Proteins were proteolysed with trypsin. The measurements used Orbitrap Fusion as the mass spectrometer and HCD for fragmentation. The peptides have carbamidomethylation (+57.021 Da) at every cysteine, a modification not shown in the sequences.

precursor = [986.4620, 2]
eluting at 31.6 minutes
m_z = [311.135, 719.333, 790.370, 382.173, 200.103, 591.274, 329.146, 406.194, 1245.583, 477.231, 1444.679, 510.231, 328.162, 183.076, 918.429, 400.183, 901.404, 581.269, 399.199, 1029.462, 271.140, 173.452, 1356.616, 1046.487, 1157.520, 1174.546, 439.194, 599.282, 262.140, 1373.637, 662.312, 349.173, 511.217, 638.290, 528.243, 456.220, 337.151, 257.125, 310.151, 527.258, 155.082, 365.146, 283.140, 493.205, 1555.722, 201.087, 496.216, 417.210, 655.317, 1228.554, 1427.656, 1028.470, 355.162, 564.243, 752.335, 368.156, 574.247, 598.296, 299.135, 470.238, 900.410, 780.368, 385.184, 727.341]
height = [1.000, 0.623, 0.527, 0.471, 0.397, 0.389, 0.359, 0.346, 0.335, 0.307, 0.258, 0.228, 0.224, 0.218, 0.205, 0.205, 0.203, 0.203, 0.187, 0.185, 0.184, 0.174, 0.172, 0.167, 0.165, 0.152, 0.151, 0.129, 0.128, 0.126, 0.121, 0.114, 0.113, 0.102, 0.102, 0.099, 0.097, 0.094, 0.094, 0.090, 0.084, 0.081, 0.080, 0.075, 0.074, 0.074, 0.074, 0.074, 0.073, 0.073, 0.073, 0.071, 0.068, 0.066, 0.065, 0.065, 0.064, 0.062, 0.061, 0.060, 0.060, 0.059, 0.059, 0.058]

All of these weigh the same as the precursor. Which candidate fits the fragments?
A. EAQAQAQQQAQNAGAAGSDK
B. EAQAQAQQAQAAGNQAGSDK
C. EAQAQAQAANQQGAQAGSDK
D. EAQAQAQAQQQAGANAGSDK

Choice D, EAQAQAQAQQQAGANAGSDK. b and y ions matched to peaks: 15 for A, 16 for B, 14 for C and 20 for D.

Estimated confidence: firm
Assigned peaks: y2 at 262.14, y3 at 349.17, y4 at 406.19, y5 at 477.23, y6 at 591.27, y7 at 662.31, y8 at 719.33, y9 at 790.37, y10 at 918.43, y11 at 1046.49, y12 at 1174.55, y13 at 1245.58, y14 at 1373.64, y15 at 1444.68, b2 at 201.09, b3 at 329.15, b4 at 400.18, b5 at 528.24, b6 at 599.28, b7 at 727.34, y6-17 at 574.25, y10-18 at 900.41, y10-17 at 901.40, y11-18 at 1028.47, y11-17 at 1029.46, y12-17 at 1157.52, y13-17 at 1228.55, y14-17 at 1356.62, y15-17 at 1427.66, y16-17 at 1555.72, b2-18 at 183.08, b3-18 at 311.14, b4-18 at 382.17, b5-18 at 510.23, b5-17 at 511.22, b6-18 at 581.27, b8-18 at 780.37, AQ internal at 200.10, QQ internal at 257.13, AQA internal at 271.14, QAQ internal at 328.16, QQQ internal at 385.18, AQAQ internal at 399.20, QAQQ internal at 456.22